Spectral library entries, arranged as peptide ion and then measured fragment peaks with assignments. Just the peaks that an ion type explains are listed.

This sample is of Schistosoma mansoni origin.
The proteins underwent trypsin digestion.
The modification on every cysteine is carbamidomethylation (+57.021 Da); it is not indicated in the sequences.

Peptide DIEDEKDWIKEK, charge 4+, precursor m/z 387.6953
129.102,"0.95" <y1-H2O+>
130.086,"0.13" <y1-NH3+>
147.113,"0.14" <y1+>
159.092,"0.18" <W immonium>
201.123,"1.00" <a2+>
229.118,"0.07" <b2+>
258.145,"0.21" <y2-H2O+>
259.129,"0.18" <y2-NH3+>
276.156,"0.17" <y2+>
352.212,"0.02" <y5++>
355.162,"0.05" <int DEK-H2O>
371.229,"0.02" <int IKE>
373.171,"0.02" <int DEK>
404.250,"0.35" <y3+>
415.198,"0.02" <int DWI>
499.326,"0.02" <y4-H2O+>
517.335,"0.17" <y4+>
538.291,"0.02" <y8++>
557.307,"0.08" <int WIKE>
703.417,"0.06" <y5+>
818.439,"0.09" <y6+>
Certainty: very strong, 99%